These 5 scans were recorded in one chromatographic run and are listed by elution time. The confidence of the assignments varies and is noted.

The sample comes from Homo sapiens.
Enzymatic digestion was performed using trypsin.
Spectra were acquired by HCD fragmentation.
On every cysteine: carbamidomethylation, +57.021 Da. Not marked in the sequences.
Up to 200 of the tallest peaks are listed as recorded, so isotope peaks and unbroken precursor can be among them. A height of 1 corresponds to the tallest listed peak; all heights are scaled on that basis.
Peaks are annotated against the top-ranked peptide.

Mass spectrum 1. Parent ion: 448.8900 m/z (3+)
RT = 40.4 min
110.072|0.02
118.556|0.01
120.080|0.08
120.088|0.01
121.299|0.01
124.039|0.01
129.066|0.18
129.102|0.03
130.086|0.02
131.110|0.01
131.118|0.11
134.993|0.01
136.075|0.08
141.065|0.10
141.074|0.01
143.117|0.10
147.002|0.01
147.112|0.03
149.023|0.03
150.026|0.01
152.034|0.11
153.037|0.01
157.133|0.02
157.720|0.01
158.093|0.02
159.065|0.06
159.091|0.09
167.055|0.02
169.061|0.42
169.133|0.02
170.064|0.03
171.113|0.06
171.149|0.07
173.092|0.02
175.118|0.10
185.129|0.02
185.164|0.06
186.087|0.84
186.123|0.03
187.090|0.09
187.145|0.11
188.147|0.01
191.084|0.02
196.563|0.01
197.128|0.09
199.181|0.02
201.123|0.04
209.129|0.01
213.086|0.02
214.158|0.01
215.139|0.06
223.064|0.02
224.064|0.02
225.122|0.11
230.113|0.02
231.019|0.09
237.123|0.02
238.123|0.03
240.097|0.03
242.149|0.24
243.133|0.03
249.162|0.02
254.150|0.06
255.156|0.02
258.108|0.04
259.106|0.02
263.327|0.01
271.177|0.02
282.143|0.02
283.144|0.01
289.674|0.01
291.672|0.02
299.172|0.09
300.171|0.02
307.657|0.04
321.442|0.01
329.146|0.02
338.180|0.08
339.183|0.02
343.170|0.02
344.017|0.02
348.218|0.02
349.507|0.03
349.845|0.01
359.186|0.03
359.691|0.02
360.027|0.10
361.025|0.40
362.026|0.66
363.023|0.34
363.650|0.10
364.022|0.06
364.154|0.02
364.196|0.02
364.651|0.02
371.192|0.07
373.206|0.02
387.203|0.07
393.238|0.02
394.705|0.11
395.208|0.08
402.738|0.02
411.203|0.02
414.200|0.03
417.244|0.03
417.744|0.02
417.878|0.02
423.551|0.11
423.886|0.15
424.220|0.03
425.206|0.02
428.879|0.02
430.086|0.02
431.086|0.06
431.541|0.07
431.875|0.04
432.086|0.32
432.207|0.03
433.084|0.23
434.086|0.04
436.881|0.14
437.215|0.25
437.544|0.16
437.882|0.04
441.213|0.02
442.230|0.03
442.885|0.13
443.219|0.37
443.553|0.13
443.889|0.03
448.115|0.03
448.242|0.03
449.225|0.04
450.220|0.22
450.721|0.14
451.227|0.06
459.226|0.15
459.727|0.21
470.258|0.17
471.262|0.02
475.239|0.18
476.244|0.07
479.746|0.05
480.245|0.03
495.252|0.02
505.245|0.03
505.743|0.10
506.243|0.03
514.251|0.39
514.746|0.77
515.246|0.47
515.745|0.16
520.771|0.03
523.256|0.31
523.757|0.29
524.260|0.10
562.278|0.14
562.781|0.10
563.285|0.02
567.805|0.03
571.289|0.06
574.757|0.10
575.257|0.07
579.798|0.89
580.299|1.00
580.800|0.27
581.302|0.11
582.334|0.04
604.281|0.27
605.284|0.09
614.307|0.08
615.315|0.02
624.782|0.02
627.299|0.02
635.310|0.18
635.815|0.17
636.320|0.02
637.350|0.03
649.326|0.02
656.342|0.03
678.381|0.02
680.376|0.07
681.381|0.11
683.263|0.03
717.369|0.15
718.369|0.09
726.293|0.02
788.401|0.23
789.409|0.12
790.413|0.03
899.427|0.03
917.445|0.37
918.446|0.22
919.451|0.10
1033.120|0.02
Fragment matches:
y9 2+ M+1: 580.299
y9 2+: 579.798
b2: 186.087
y8-NH3 2+: 514.746
y8-NH3 2+ M+1: 515.246
b2-NH3: 169.061
y8-H2O 2+: 514.251
parent-NH3 3+ M+1: 443.219
y7: 917.445
y8 2+: 523.256
y8 2+ M+1: 523.757
y9 2+ M+2: 580.800
y4: 604.281
int(QL): 242.149
y6: 788.401
y7 M+1: 918.446
y7 2+ M+1: 459.727
y10-NH3 2+: 635.310
y3: 475.239
y10-NH3 2+ M+1: 635.815
y8-NH3 2+ M+2: 515.745
y7 2+: 459.226
y5: 717.369
parent-NH3 3+ M+2: 443.553
parent-NH3 3+: 442.885
y6 M+1: 789.409
y6 2+: 394.705
y9 2+ M+3: 581.302
int(IE-H2O): 225.122
y8 2+ M+2: 524.260
y1: 175.118
y7 M+2: 919.451
y5 M+1: 718.369
y4 M+1: 605.284
b2 M+1: 187.090
b3: 299.172
immonium Y: 136.075
y2: 338.180
y6 2+ M+1: 395.208
y3 M+1: 476.244
int(LQE): 371.192
int(IE-CO): 215.139
y9-NH3 2+: 571.289
int(AIEH): 451.227
int(QE): 258.108
y3 2+: 238.123
parent-NH3 3+ M+3: 443.889
y5 2+: 359.186
y6 M+2: 790.413
int(LQEA): 442.230
b2-NH3 M+1: 170.064
int(IE): 243.133
y7-H2O: 899.427
int(QE-H2O): 240.097
b3-NH3: 282.143
immonium H: 110.072
y10-NH3 2+ M+2: 636.320
a2: 158.093
int(QEA): 329.146
int(QE-CO): 230.113
int(AI-CO): 157.133
y2 M+1: 339.183
int(AI): 185.129
y5 2+ M+1: 359.691
a3: 271.177
ID: GQLQEAIEHYR at M+1, 85%; other, 15%
Mods: none
Calculated mass: 1342.6630 Da
Backbone bonds with an ion: 9 of 10
Residues the ladder does not order: G1-Q2

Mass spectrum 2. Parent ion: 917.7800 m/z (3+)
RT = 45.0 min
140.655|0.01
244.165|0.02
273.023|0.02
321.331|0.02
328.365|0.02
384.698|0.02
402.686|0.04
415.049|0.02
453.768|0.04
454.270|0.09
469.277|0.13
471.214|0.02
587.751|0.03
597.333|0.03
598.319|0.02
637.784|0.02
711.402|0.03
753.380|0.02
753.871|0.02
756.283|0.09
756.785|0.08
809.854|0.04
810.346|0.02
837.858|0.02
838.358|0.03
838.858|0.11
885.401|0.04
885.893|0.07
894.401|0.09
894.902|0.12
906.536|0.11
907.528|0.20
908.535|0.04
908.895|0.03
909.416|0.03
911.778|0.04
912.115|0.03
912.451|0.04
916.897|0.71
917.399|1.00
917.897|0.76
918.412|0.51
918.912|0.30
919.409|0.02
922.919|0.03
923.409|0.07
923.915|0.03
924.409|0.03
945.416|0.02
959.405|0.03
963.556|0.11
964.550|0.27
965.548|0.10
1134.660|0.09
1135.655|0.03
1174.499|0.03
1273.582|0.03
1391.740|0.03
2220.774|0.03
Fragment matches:
y9: 964.550
y8: 907.528
y4: 469.277
b16 2+ M+1: 894.902
y9 M+1: 965.548
y8 2+: 454.270
y11: 1134.660
b16 2+: 894.401
b16-NH3 2+: 885.893
b16-H2O 2+: 885.401
y8 M+1: 908.535
parent-H2O 3+: 911.778
parent-H2O 3+ M+2: 912.451
y11 M+1: 1135.655
b15 2+ M+1: 838.358
parent-H2O 3+ M+1: 912.115
y13: 1391.740
b10 2+: 587.751
b11: 1273.582
y6: 711.402
b10: 1174.499
b17 2+: 922.919
b8: 959.405
b15 2+: 837.858
y2: 244.165
y5: 598.319
ID: TREDNDLDSQVSQEGLGPVLQ(deam)PQPK, 70%; TREDNDLDSQVSQ(deam)EGLGPVLQPQPK, 30%
Same sequence; the site is what is uncertain.

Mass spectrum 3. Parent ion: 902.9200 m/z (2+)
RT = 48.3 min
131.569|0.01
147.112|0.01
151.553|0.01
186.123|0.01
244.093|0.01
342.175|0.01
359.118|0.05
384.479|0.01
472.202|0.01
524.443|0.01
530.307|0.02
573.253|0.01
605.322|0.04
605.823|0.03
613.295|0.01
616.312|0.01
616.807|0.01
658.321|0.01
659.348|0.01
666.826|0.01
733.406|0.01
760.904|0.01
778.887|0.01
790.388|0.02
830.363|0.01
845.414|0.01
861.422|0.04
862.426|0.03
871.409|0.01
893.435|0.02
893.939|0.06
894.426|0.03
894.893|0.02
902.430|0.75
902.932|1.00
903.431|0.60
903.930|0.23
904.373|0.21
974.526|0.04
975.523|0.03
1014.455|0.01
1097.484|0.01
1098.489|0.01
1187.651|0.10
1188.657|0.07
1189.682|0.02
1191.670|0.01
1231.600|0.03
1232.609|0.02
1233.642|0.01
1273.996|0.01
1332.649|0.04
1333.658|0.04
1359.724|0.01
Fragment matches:
parent 2+ M+1: 902.932
parent 2+: 902.430
parent 2+ M+2: 903.431
parent 2+ M+3: 903.930
parent-H2O 2+ M+1: 893.939
b3: 359.118
y11 M+1: 1333.658
y7: 861.422
y8: 974.526
y11: 1332.649
y7 M+1: 862.426
y8 M+1: 975.523
y10: 1231.600
y6: 790.388
y10 M+1: 1232.609
y4: 530.307
parent-H2O 2+: 893.435
b4: 472.202
y1: 147.112
y10 2+: 616.312
b2: 244.093
b9: 1014.455
b5: 573.253
y11 2+: 666.826
y5: 659.348
b7: 830.363
y11-NH3 2+: 658.321
ID: DQDLTQEIAMEHFVK at M+1, 85%; other, 15%
Mods: none
Calculated mass: 1802.8509 Da
Backbone bonds with an ion: 10 of 14
Residues the ladder does not order: D1-Q2, Q6-E7, H12-V14

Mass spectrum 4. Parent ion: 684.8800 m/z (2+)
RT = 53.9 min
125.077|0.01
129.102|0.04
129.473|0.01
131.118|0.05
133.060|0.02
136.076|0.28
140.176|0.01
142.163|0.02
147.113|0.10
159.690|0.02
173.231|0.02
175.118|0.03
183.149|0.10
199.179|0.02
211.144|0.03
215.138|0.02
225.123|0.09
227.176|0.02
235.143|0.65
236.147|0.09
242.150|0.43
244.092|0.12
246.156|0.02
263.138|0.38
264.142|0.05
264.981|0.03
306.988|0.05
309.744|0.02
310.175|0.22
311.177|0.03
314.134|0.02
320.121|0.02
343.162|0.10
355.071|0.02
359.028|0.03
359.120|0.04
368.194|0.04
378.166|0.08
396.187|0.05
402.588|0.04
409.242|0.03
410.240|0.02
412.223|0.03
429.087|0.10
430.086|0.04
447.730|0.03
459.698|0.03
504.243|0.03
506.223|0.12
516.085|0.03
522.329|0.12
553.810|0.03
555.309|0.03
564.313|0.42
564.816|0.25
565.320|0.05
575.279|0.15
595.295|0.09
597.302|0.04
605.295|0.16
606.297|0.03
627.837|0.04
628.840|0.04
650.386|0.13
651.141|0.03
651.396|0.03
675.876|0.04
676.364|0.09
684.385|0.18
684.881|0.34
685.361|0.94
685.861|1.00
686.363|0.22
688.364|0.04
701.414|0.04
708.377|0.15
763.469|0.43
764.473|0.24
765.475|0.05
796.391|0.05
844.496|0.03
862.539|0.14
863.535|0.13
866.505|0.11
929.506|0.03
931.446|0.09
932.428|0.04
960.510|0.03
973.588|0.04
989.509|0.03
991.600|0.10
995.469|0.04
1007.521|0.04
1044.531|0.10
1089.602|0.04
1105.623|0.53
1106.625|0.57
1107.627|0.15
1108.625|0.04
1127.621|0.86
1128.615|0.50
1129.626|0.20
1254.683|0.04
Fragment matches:
a2: 235.143
y9 M+1: 1106.625
y9: 1105.623
y6: 763.469
int(LQ): 242.150
b2: 263.138
parent 2+ M+1: 684.881
immonium Y: 136.076
y6 M+1: 764.473
y2: 310.175
parent 2+: 684.385
b5: 605.295
y9 M+2: 1107.627
y7: 862.539
y5: 650.386
y7 M+1: 863.535
b4: 506.223
int(DQ): 244.092
y4: 522.329
y1: 147.113
int(VDQ): 343.162
a2 M+1: 236.147
b3: 378.166
y6 M+2: 765.475
b2 M+1: 264.142
y1-H2O: 129.102
y9 M+3: 1108.625
b5 M+1: 606.297
y3: 409.242
y2 M+1: 311.177
ID: YVDQVLQLVYK at M+1, 90%
Mods: none
Calculated mass: 1366.7497 Da
Backbone bonds with an ion: 9 of 10
Residues the ladder does not order: Y1-V2

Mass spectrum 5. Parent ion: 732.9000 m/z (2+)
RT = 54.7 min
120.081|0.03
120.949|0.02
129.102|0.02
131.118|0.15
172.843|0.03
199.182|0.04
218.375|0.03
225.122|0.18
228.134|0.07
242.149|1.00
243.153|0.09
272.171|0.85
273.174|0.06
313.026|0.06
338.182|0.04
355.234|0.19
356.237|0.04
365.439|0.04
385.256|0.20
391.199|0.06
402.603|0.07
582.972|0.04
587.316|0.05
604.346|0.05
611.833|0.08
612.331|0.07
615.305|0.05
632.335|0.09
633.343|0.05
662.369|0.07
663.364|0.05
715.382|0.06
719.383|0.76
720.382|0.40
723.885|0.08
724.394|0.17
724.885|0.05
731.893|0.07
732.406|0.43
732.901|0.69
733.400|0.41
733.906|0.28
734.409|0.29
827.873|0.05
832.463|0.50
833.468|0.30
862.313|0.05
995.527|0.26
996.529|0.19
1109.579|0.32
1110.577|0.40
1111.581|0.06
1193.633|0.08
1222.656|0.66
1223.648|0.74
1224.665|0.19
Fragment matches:
b2: 242.149
y2: 272.171
y6: 719.383
parent 2+ M+1: 732.901
y10: 1222.656
y7: 832.463
parent 2+: 732.406
parent 2+ M+2: 733.400
y6 M+1: 720.382
y9 M+1: 1110.577
y9: 1109.579
y7 M+1: 833.468
parent 2+ M+3: 733.906
y8: 995.527
y3: 385.256
b3: 355.234
y8 M+1: 996.529
b2-NH3: 225.122
b2 M+1: 243.153
b5: 632.335
parent-NH3 2+: 723.885
y10 2+: 611.833
int(LN): 228.134
y10 2+ M+1: 612.331
y5: 662.369
y9 M+2: 1111.581
int(LNY): 391.199
y2 M+1: 273.174
b5 M+1: 633.343
a5: 604.346
b5-NH3: 615.305
b3 M+1: 356.237
ID: LQLNYLGNYIPR at M+1, 90%
Mods: none
Calculated mass: 1462.7932 Da
Backbone bonds with an ion: 8 of 11
Residues the ladder does not order: L1-Q2, N8-Y9, P11-R12